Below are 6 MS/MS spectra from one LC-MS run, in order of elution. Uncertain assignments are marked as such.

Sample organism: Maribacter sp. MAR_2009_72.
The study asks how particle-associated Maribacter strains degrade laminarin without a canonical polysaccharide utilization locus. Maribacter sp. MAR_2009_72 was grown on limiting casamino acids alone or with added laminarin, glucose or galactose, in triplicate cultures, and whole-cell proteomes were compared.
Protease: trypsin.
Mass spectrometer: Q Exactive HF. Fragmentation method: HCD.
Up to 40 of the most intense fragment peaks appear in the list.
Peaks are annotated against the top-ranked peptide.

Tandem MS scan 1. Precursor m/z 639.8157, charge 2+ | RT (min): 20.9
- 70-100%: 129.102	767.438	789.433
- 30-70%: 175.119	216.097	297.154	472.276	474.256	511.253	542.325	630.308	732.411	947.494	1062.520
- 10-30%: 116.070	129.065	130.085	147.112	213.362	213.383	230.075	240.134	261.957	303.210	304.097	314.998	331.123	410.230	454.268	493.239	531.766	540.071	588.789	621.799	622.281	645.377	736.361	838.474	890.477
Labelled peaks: 175.119 -> y1 +R | 303.210 -> y2 +K | 645.377 -> y5 +GWV | 732.411 -> y6 +S | 789.433 -> y7 +G | 890.477 -> y8 +T | 947.494 -> y9 +G | 474.256 -> y9 2+ | 1062.520 -> y10 +D | 531.766 -> y10 2+ | 588.789 -> y11 2+ +N | 216.097 -> b2 +TN | 331.123 -> b3 +D | 630.308 -> prec-H2O 2+ | 230.075 -> int(ND)
Peptide: TNDGTGSGWVKR selected as M+1
Chance of being right: 99%

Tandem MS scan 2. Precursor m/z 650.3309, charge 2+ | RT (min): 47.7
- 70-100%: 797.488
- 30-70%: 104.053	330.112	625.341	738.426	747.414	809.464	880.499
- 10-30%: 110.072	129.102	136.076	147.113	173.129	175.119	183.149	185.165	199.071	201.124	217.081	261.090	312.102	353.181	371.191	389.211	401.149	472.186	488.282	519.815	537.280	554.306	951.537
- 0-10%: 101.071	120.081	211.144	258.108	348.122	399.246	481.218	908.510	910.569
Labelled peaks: 175.119 -> y1 +R | 554.306 -> y4 +HLE | 625.341 -> y5 +A | 738.426 -> y6 +I | 809.464 -> y7 +A | 880.499 -> y8 +A | 951.537 -> y9 +A | 217.081 -> b2 +ES | 348.122 -> b3 +M | 537.280 -> y4-NH3 | 199.071 -> b2-H2O | 330.112 -> b3-H2O | 401.149 -> b4-H2O | 472.186 -> b5-H2O | 104.053 -> imm(M) | 110.072 -> imm(H)
Peptide: ESMAAAIAHLER selected as M+1
Chance of being right: 99%

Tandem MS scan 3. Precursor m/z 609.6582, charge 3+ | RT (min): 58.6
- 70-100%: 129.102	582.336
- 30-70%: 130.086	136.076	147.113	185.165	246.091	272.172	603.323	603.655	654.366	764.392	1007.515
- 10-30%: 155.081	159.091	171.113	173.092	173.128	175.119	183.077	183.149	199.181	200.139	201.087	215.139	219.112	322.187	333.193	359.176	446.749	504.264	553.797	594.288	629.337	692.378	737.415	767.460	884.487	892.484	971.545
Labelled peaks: 147.113 -> y1 +K | 737.415 -> y6 | 884.487 -> y7 +F | 692.378 -> y11 2+ | 201.087 -> b2 +EA | 129.102 -> y1-H2O | 130.086 -> y1-NH3 | 183.077 -> b2-H2O | 173.092 -> a2 | 603.323 -> prec-H2O 3+ | 603.655 -> prec-H2O 3+ isotope
Peptide: EAELKEELFKDFTVK selected as M+1
Chance of being right: 90%

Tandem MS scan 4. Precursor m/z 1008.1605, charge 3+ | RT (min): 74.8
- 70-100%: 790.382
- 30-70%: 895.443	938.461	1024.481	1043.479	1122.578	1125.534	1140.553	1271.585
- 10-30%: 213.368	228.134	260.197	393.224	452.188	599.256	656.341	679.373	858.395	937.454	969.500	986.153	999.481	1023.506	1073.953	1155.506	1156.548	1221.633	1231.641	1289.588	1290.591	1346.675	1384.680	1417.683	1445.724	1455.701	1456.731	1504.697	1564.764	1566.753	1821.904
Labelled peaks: 260.197 -> y2 +LK | 679.373 -> y6 | 895.443 -> y8 +TD | 1122.578 -> y10 +NL | 1221.633 -> y11 +V | 1566.753 -> y14 +SEE | 656.341 -> b5 | 858.395 -> b7 +SD | 1043.479 -> b9 +GQ | 1156.548 -> b10 +I | 1271.585 -> b11 +D | 1384.680 -> b12 +L | 1455.701 -> b13 +A
Peptide: HLYELSDGQIDLASEEVNLTDSGQFLK selected as M+1
Chance of being right: 90%

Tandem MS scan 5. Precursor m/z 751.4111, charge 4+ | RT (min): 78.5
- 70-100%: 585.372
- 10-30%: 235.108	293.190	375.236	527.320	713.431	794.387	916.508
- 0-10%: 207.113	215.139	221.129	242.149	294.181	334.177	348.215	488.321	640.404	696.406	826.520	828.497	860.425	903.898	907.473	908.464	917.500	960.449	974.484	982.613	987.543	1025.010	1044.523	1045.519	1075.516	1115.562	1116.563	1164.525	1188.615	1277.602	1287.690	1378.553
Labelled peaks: 375.236 -> y3 +TVR | 488.321 -> y4 +I | 585.372 -> y5 +P | 293.190 -> y5 2+ | 713.431 -> y6 +Q | 826.520 -> y7 +I | 982.613 -> y9 +GV | 1164.525 -> b10 | 1277.602 -> b11 +L | 696.406 -> y6-NH3 | 348.215 -> y6-H2O 2+ | 215.139 -> int(IT) | 242.149 -> int(IQ)
Peptide: SNFNDESIKELATSIKELGVIQPITVR selected as M+1
Chance of being right: 90%

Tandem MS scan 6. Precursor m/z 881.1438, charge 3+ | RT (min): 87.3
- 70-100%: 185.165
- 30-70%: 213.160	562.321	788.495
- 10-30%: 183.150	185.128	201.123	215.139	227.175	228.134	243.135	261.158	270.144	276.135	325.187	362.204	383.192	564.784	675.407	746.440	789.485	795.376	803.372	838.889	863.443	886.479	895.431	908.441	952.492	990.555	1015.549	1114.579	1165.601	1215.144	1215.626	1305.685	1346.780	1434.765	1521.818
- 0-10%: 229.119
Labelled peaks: 261.158 -> y2 +NK | 362.204 -> y3 +T | 562.321 -> y5 +SL | 675.407 -> y6 +I | 788.495 -> y7 +I | 886.479 -> y16 2+ | 1165.601 -> y22 2+ | 1215.144 -> y23 2+ +V | 213.160 -> b2 +VI | 185.165 -> a2 | 201.123 -> int(VT) | 215.139 -> int(LT) | 227.175 -> int(II) | 228.134 -> int(NI)
Peptide: VIVDSVGEAHVTASFNNIIISLTNK
Chance of being right: 75%
Also possible: VIVDSVGEAHISASFNNIIISLTNK, 15%
Different peptides fit this precursor.